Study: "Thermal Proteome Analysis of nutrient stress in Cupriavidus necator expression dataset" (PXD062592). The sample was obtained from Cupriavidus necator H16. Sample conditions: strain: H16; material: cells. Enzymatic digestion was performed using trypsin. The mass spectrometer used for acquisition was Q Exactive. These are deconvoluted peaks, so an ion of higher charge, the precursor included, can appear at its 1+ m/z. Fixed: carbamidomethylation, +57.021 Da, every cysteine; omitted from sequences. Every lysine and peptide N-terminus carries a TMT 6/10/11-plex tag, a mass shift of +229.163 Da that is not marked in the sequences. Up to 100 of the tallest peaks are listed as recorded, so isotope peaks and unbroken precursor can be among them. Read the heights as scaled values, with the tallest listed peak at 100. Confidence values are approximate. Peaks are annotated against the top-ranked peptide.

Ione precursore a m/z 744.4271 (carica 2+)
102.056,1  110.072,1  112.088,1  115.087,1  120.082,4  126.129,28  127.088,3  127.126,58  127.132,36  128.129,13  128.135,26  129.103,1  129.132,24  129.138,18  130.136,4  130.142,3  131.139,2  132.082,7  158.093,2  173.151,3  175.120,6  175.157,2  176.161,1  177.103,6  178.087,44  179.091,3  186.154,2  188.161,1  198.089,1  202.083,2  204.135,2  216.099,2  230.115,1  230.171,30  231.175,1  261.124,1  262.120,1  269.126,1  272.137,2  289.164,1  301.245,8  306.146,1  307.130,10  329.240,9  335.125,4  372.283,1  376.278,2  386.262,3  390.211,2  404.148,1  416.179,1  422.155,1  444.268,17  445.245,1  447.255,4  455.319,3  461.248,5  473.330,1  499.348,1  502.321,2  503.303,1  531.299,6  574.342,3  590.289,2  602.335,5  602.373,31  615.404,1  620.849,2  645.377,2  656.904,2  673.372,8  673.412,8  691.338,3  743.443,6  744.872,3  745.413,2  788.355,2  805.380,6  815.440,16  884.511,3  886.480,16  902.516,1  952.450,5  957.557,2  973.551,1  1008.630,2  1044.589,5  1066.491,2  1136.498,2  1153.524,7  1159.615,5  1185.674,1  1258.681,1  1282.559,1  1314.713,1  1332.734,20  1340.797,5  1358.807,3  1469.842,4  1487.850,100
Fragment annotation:
602.373,y3
673.412,y4
957.557,y8
1044.589,y9
1159.615,y10
329.240,b1
444.268,b2
531.299,b3
602.335,b4
673.372,b5
815.440,b7
886.480,b8
1340.797,b10
301.245,a1
503.303,a3
574.342,a4
645.377,a5
1487.850,precursor
230.115,SAA internal
102.056,imm. E
230.171,cleaved tag
126.129,tag reporter
127.126,tag reporter
127.132,tag reporter
128.129,tag reporter
128.135,tag reporter
129.132,tag reporter
129.138,tag reporter
130.136,tag reporter
130.142,tag reporter
131.139,tag reporter
231.175,cleaved tag isotope
Matches:
* VDSAAAAAPKE - 99%
Molecular formula: C59[13C]8H112N14[15N]2O21
Calculated mass: 1486.8397 Da
Protein's organism: Cupriavidus necator